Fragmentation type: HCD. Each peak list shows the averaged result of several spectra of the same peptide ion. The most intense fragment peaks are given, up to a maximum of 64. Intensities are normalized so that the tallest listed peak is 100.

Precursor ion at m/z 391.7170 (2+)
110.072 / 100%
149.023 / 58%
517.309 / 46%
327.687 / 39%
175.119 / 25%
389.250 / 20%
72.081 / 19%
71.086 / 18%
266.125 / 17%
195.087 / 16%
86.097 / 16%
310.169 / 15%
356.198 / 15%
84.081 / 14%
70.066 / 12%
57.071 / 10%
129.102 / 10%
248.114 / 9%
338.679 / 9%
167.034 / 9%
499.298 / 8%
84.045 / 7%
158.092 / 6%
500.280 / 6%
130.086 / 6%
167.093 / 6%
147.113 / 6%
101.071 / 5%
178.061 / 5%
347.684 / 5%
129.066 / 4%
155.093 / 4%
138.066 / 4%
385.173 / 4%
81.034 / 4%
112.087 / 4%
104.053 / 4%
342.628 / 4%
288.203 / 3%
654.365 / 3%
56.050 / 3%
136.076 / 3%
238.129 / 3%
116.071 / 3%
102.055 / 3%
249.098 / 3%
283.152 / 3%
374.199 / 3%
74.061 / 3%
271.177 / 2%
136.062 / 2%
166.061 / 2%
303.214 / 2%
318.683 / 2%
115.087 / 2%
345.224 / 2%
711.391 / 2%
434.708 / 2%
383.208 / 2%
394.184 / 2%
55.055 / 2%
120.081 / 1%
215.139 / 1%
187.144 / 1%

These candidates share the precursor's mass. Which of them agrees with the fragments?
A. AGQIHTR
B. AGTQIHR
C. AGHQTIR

Candidate C, AGHQTIR. Matched b and y ions by option: 6 for A, 6 for B and 11 for C.

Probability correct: 99%
Assignments:
* 175.119 = y1
* 288.203 = y2
* 389.250 = y3
* 517.309 = y4
* 654.365 = y5
* 327.687 = y5++
* 711.391 = y6
* 356.198 = y6++
* 129.066 = b2
* 266.125 = b3
* 394.184 = b4
* 158.092 = y1-NH3
* 271.177 = y2-NH3
* 499.298 = y4-H2O
* 500.280 = y4-NH3
* 318.683 = y5-H2O++
* 347.684 = y6-NH3++
* 101.071 = a2
* 238.129 = a3
* 383.208 = precursor-NH3++
* 167.093 = int(GH-CO)
* 187.144 = int(TI-CO)
* 195.087 = int(GH)
* 215.139 = int(TI)
* 74.061 = Imm-T
* 84.045 = Imm-Q-NH3
* 86.097 = Imm-L/I
* 110.072 = Imm-H
* 112.087 = Imm-R-NH3